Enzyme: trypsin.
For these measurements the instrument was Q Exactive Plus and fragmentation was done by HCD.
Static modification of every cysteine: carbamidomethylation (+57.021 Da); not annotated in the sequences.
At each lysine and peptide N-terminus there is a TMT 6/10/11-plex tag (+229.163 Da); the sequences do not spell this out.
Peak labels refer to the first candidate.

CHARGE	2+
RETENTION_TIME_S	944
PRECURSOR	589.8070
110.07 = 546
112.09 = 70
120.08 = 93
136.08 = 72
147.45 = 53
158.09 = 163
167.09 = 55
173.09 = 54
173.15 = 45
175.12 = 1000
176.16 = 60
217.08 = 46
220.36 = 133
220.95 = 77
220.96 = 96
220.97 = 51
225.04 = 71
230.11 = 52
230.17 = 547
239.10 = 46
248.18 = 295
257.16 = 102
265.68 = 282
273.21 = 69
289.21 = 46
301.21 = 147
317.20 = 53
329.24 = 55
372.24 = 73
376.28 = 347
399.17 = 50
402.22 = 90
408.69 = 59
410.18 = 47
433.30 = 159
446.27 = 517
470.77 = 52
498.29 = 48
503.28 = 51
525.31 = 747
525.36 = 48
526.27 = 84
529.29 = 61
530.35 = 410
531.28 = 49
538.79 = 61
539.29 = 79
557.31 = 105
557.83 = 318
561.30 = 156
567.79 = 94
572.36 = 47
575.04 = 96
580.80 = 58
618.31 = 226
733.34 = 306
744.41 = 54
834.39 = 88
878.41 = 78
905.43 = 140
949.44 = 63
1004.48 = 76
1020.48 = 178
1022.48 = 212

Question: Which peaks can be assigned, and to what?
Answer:
| m/z | ion |
|---|---|
| 175.12 | y_1 +R |
| 446.27 | y_4 +TAV |
| 561.30 | y_5 +D |
| 878.41 | y_8 +AMD |
| 301.21 | b_1 +A |
| 372.24 | b_2 +A |
| 503.28 | b_3 +M |
| 618.31 | b_4 +D |
| 733.34 | b_5 +D |
| 834.39 | b_6 +T |
| 905.43 | b_7 +A |
| 1004.48 | b_8 +V |
| 158.09 | y_1-NH3 |
| 257.16 | y_2-NH3 |
| 273.21 | a_1 |
| 580.80 | p-H2O^2 |
| 112.09 | immonium R-NH3 |
| 230.17 | whole tag |

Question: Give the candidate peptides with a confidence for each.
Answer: AAMDDTAVR 0.99

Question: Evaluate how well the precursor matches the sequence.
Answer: Calculation gives m/z 589.8055, hence an error of +2.6 ppm.

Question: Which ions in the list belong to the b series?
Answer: b1, b2, b3, b4, b5, b6, b7 and b8.

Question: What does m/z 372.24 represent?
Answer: Peak at m/z 372.24, assigned b_2: the first 2 residues (AA), charge 1+.

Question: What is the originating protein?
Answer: M18 family aminopeptidase (E8L03_10840, A0ABX6NFK7), residues 24 to 32 (not unique: other genes encoding it, 1).